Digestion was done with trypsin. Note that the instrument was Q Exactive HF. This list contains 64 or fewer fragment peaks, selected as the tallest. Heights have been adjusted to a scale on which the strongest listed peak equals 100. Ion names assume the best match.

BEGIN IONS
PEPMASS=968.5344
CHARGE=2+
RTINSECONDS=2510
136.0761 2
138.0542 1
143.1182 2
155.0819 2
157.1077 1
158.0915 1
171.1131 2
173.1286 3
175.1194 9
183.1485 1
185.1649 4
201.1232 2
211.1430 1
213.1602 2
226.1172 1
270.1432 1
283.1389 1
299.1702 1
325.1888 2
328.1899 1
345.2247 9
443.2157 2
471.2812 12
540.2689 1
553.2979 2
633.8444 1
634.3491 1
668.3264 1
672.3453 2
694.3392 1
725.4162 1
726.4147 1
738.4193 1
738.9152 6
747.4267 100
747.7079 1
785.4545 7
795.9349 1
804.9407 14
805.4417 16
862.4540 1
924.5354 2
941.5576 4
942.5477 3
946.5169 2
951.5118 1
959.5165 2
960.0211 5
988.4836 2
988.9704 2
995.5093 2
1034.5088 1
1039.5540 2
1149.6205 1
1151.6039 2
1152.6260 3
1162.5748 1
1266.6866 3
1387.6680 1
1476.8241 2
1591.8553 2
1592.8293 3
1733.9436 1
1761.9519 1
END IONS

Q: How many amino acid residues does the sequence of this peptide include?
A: The peptide has 17 residues.

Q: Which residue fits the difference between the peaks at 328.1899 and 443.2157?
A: The difference is 115.0258, which corresponds to aspartate (D), residue mass 115.0269.

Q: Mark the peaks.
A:
- 143.12: GL-28 internal
- 157.11: y1-18
- 158.09: y1-17
- 171.11: GL internal
- 175.12: y1
- 183.15: PL-28 internal
- 185.16: a2
- 211.14: PL internal
- 213.16: b2
- 325.19: PLN internal
- 328.19: b3
- 345.22: y3
- 443.22: b4
- 471.28: y8^2
- 540.27: b5
- 553.30: PLNLD internal
- 633.84: y11-17^2
- 634.35: y11-17^2 13C
- 738.42: y13-18^2
- 738.92: y13-17^2
- 747.43: y13^2
- 785.45: y7
- 795.93: y14-18^2
- 804.94: y14^2
- 805.44: y14^2 13C
- 862.45: y15^2
- 924.54: y8-17
- 941.56: y8
- 960.02: parent-17^2
- 995.51: b9
- 1039.55: y9-17
- 1151.60: b10
- 1266.69: y11-17
- 1476.82: y13-17
- 1733.94: a16
- 1761.95: b16

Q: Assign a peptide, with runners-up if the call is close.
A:
  LVDDPLNLDRPITEGLR (0.99)

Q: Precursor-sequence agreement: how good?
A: The deviation from the calculated m/z of 968.5285 is +6.0 ppm.